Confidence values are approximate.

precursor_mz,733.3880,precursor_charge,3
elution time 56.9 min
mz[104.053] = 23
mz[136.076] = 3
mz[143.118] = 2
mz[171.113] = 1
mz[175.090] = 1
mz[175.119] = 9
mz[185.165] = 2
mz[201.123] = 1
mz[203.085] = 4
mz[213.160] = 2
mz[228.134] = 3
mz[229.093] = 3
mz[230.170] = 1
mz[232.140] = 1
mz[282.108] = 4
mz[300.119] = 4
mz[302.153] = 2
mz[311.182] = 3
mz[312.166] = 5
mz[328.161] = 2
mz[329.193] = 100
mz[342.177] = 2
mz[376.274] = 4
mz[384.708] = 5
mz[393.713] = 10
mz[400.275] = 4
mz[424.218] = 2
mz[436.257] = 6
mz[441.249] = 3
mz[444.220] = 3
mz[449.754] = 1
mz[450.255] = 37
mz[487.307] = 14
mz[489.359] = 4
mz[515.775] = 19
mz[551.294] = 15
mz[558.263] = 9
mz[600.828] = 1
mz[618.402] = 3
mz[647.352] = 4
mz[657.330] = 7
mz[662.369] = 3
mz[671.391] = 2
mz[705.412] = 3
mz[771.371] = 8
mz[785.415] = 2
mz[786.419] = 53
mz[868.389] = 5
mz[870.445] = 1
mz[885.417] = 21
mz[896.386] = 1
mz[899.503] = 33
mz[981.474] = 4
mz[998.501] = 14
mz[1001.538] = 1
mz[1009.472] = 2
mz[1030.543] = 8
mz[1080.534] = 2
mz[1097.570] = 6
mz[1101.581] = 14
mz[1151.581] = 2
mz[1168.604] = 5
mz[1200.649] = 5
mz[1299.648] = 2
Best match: (+229.16)-GISPSDIMAVLNNVNDPGR
Probability: 99%
Monoisotopic mass: 2197.1364 Da
Matched intensity: 75%
Order not shown by the fragments: G1-I2, P4-S5
Explained peaks: imm. M at 104.053, AV-CO internal at 143.118, AV internal at 171.113, MA-CO internal at 175.090, y1 at 175.119, VL-CO internal at 185.165, IS internal at 201.123, MA internal at 203.085, VL internal at 213.160, LN internal at 228.134, NN internal at 229.093, intact tag at 230.170, y2 at 232.140, PSD-H2O internal at 282.108, PSD internal at 300.119, MAV internal at 302.153, y3-H2O at 311.182, y3-NH3 at 312.166, NNV internal at 328.161, y3 at 329.193, LNN internal at 342.177, b2 at 400.275, VLNN internal at 441.249, y4 at 444.220, b3 at 487.307, y5 at 558.263, y6 at 657.330, b5 at 671.391, y7 at 771.371, b6 at 786.419, y8-NH3 at 868.389, y8 at 885.417, b7 at 899.503, y9-NH3 at 981.474, y9 at 998.501, b8 at 1030.543, y10-NH3 at 1080.534, y10 at 1097.570, b9 at 1101.581, y11-NH3 at 1151.581, y11 at 1168.604, b10 at 1200.649, y12 at 1299.648

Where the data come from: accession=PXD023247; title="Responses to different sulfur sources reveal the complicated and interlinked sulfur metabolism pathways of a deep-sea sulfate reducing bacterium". The sample under study is from Oceanidesulfovibrio marinus. Sample conditions: run type: fraction series; strain: CS1; material: cells. The digestion used trypsin. Spectra were recorded on Q Exactive Plus using HCD fragmentation.